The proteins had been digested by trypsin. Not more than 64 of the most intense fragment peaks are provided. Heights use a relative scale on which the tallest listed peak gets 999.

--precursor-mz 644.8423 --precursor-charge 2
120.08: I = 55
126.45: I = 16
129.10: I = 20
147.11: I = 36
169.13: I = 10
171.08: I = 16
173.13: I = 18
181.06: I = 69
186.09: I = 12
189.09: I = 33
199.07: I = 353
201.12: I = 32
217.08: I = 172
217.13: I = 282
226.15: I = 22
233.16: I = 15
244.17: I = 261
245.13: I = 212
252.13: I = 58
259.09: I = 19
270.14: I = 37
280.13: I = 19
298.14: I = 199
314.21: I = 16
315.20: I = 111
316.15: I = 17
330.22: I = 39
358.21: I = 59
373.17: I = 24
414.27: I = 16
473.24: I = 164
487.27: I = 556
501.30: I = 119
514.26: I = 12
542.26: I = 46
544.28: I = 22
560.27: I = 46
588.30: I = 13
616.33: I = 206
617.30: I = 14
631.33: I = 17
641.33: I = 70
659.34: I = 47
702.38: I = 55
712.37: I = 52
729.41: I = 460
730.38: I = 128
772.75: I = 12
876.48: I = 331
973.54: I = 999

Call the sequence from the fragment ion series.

Neutral mass 1287.670 Da (precursor m/z 644.8423, 2+).

y ions: C-terminus first, starting mass water plus a proton (19.018):
y1 147.11: +128.09 = K
y2 244.17: +97.06 = P
y3 315.20: +71.03 = A
y4 414.27: +99.07 = V
y5 501.30: +87.03 = S
y6 616.33: +115.03 = D
y7 729.41: +113.08 = L/I
y8 876.48: +147.07 = F
y9 973.54: +97.06 = P
From the last y ion to the whole peptide (MH+): 315.14 = maybe E + W; order not shown

Take a proton (1.007) as the start and read the b series from the N-terminus:
b2 217.08: +216.07 = maybe D + T, or E + S; order not shown
b3 316.15: +99.07 = V
b5 560.27: +244.12 = maybe F + P, or L/I + M; order not shown

Putting the steps together: <gap 216.07>VPFLDSVAPK. This is not a full sequence. L stands for leucine or isoleucine, which have the same mass.

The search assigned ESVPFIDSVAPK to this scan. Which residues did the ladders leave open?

216.07 = ES (calculated 216.075)
Total: 1287.671 Da calculated, 1287.670 Da from the precursor.

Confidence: very high
Peak assignments:
147.11	y1
244.17	y2
315.20	y3
414.27	y4
501.30	y5
616.33	y6
729.41	y7
876.48	y8
973.54	y9
487.27	y9 2+
217.08	b2
316.15	b3
560.27	b5
129.10	y1-H2O
226.15	y2-H2O
199.07	b2-H2O
298.14	b3-H2O
542.26	b5-H2O
189.09	a2
217.13	internal PF-CO
245.13	internal PF
358.21	internal PFI
373.17	internal DSVA
473.24	internal PFID
659.34	internal PFIDSV
120.08	Imm-F